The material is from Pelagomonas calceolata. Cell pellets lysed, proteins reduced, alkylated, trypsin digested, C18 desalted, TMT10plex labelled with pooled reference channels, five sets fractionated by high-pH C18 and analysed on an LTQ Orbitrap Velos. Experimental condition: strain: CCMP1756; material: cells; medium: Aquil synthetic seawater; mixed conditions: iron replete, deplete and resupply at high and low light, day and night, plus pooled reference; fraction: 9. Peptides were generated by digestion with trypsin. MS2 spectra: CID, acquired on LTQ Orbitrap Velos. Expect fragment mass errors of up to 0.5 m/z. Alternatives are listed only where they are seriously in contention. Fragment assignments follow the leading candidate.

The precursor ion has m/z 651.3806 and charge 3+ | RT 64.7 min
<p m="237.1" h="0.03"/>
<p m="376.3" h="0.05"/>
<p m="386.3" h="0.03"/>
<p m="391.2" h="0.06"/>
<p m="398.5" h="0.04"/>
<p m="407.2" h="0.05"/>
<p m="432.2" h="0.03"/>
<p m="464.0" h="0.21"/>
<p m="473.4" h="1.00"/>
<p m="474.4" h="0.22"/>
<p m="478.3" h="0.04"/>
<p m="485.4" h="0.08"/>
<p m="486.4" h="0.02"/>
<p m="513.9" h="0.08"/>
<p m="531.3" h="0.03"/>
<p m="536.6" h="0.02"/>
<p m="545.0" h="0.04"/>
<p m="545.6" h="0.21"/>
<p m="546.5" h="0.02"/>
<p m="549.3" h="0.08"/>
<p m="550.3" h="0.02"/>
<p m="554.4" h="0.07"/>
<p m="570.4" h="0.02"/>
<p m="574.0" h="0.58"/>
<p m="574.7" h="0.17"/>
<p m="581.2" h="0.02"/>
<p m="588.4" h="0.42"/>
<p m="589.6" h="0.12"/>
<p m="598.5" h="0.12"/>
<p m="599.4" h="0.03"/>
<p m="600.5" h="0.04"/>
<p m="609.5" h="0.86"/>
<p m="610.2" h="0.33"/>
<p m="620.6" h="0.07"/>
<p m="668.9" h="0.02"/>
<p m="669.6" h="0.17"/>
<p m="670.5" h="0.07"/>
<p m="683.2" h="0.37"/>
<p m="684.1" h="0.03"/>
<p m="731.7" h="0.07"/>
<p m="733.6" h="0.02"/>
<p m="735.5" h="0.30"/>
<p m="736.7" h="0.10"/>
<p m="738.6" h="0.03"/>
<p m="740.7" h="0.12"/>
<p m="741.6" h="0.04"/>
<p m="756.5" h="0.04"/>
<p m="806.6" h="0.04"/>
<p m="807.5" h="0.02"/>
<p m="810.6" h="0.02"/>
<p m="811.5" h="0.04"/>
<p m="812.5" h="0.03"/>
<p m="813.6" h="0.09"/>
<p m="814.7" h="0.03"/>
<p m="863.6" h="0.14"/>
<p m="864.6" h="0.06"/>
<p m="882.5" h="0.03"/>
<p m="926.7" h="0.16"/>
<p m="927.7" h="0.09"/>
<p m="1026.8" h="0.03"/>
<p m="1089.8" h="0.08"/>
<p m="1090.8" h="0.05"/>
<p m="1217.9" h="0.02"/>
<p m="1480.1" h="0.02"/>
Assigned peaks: 376.3: y1, 386.3: b2, 398.5: b7-H2O(2+), 464.0: b8(2+), 473.4: y2, 474.4: y2 iso1, 485.4: b3, 486.4: b3 iso1, 513.9: y7(2+), 545.6: b9(2+), 574.0: b10(2+), 588.4: y3, 589.6: y3 iso1, 598.5: b4, 599.4: b4 iso1, 600.5: b11-H2O(2+), 609.5: b11(2+), 669.6: b5, 670.5: b5 iso1, 683.2: b12(2+), 731.7: b13-H2O(2+), 735.5: y4, 736.7: y4 iso1, 738.6: b6-H2O, 740.7: b13(2+), 756.5: b6, 806.6: y5, 807.5: y5 iso1, 813.6: b7, 814.7: b7 iso1, 863.6: y6, 864.6: y6 iso1, 926.7: b8, 927.7: b8 iso1, 1026.8: y7, 1089.8: b9, 1090.8: b9 iso1, 1217.9: b11
Putative peptide: (+229.16)-GVVLASGLYGAFDPK(+229.16), 99%
Modifications: a TMT 6/10/11-plex tag on the N-terminus and a TMT 6/10/11-plex tag on K15
Formula: C86[13C]8H148N18[15N]2O24
Monoisotopic mass: 1951.1184 Da
Matched intensity: 82%
Bond coverage: 13 of 14
Stretches of unproven order: G1-V2